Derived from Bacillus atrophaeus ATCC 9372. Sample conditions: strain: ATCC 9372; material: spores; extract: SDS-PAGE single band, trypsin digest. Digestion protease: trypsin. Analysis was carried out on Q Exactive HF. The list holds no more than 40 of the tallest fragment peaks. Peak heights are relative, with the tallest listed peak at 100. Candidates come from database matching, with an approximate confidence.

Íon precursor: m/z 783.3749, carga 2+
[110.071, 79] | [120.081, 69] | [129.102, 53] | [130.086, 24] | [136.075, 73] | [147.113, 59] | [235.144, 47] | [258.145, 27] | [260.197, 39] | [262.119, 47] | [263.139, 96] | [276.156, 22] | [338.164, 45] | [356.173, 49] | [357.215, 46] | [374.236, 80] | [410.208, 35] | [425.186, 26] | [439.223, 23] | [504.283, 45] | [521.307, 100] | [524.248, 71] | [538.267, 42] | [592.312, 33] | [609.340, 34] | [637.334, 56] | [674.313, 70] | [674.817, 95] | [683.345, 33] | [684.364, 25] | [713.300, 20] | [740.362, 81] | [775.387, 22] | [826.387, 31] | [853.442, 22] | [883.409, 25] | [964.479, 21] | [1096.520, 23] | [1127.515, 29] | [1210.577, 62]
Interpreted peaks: 147.11 y1+ | 276.16 y2+ | 439.22 y3+ | 683.35 y5+ | 740.36 y6+ | 853.44 y7+ | 1096.52 y9+ | 1210.58 y10+ | 674.31 y11++ | 356.17 b3+ | 713.30 b6+ | 826.39 b7+ | 883.41 b8+ | 1127.52 b10+ | 129.10 y1-H2O+ | 130.09 y1-NH3+ | 258.15 y2-H2O+ | 964.48 y8-NH3+ | 338.16 b3-H2O+ | 110.07 imm. H | 120.08 imm. F | 136.08 imm. Y | 674.82 y11++ M+1
Sequence: AFHNDQLGPFYEK
How sure: almost certain
Mods: none
Precursor error: +2.7 ppm
Explained intensity: 55%
Bond coverage: 9 of 12
Organism: Bacillus atrophaeus
Observed mass: 1564.735 Da